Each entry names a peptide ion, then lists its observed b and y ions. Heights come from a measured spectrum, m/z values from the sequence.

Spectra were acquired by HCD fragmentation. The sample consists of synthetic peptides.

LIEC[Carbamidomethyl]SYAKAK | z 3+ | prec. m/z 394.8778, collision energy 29
147.113 549 y1
218.150 539 y2
227.175 250 b2
346.245 370 y3
414.208 380 y7(2+)
417.282 959 y4
478.729 250 y8(2+)
535.271 170 y9(2+)
580.345 470 y5
667.377 999 y6
827.408 699 y7
956.451 340 y8

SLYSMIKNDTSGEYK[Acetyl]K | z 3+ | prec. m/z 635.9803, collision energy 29
147.113 90 y1
201.123 320 b2
317.218 100 y2
364.187 50 b3
377.193 40 y6(2+)
451.219 20 b4
480.282 110 y3
577.282 20 b10(2+)
606.299 160 y10(2+)
609.324 30 y4
662.841 200 y11(2+)
666.346 140 y5
728.361 210 y12(2+)
753.378 220 y6
771.877 549 y13(2+)
853.409 999 y14(2+)
854.425 130 y7
969.452 60 y8
1052.508 40 b9
1083.495 190 y9
1211.590 120 y10
1324.674 20 y11

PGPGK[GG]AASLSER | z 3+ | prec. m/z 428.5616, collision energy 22
155.081 50 b2
175.119 30 y1
252.642 70 y4(2+)
276.150 100 b5(2+)
296.158 90 y5(2+)
304.162 40 y2
309.156 40 b4
311.669 240 b6(2+)
331.677 50 y6(2+)
347.188 330 b7(2+)
367.196 10 y7(2+)
390.704 130 b8(2+)
391.194 649 y3
447.246 50 b9(2+)
488.265 20 y8(2+)
504.278 370 y4
551.294 210 b5
565.302 170 y10(2+)
591.310 999 y5
593.812 90 y11(2+)
622.331 230 b6
662.347 230 y6
693.368 140 b7
733.384 80 y7
780.400 80 b8

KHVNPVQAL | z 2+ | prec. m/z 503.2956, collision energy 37
132.102 999 y1
203.139 450 y2
240.140 70 b4(2+)
266.161 260 b2
288.666 430 b5(2+)
331.198 80 y3
338.200 130 b6(2+)
365.230 290 b3
402.230 50 b7(2+)
437.748 20 b8(2+)
479.272 450 b4
527.319 50 y5
576.325 160 b5
675.394 430 b6
803.452 200 b7
874.489 80 b8

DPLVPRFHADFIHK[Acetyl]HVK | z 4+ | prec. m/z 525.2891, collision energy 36
147.113 859 y1
213.087 539 b2
246.181 330 y2
326.171 569 b3
345.706 460 y5(2+)
383.240 390 y3
402.248 70 y6(2+)
425.239 60 b4
475.782 200 y7(2+)
517.283 200 b9(2+)
553.346 360 y4
558.639 999 y13(3+)
568.814 70 y9(2+)
591.662 759 y14(3+)
629.356 529 y15(3+)
637.344 70 y10(2+)
690.405 639 y5
773.402 60 b13(2+)
803.489 150 y6
837.455 809 y13(2+)
950.557 130 y7
1065.584 70 y8
1136.621 50 y9

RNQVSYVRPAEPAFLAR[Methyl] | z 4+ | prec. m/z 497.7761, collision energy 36
189.135 150 y1
200.109 30 b3(2+)
260.172 190 y2
260.666 30 y4(2+)
271.151 40 b2
293.159 20 b5(2+)
344.711 50 y6(2+)
373.256 260 y3
399.210 210 b3
502.275 80 b8(2+)
520.324 440 y4
585.310 30 b5
586.320 110 b10(2+)
591.361 160 y5
620.862 30 y11(2+)
650.841 999 b11(2+)
688.414 120 y6
699.368 40 b12(2+)
702.393 70 y12(2+)
734.886 170 b13(2+)
745.909 130 y13(2+)
748.374 30 b6
795.444 30 y14(2+)
808.421 40 b14(2+)
847.442 20 b7
985.547 30 y9

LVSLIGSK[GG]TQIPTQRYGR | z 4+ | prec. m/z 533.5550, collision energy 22
213.160 160 b2
300.192 20 b3
413.276 20 b4
439.236 80 y7(2+)
487.936 10 y11(3+)
495.778 30 y8(2+)
516.946 20 y12(3+)
526.360 10 b5
535.953 130 y13(3+)
559.807 40 y9(2+)
573.648 210 y14(3+)
610.331 80 y10(2+)
611.343 70 y15(3+)
640.353 999 y16(3+)
673.376 110 y17(3+)
731.400 20 y11(2+)
774.916 20 y12(2+)
803.426 200 y13(2+)
859.968 80 y14(2+)

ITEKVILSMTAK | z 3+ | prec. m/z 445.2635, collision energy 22
147.113 20 y1
215.139 90 b2
218.150 20 y2
269.139 40 y5(2+)
319.198 50 y3
325.681 40 y6(2+)
342.718 30 b6(2+)
399.260 30 b7(2+)
450.238 80 y4
495.804 90 y9(2+)
537.270 380 y5
560.326 220 y10(2+)
610.850 999 y11(2+)
650.354 220 y6
684.429 190 b6
763.438 80 y7
797.513 30 b7
862.507 60 y8
884.545 10 b8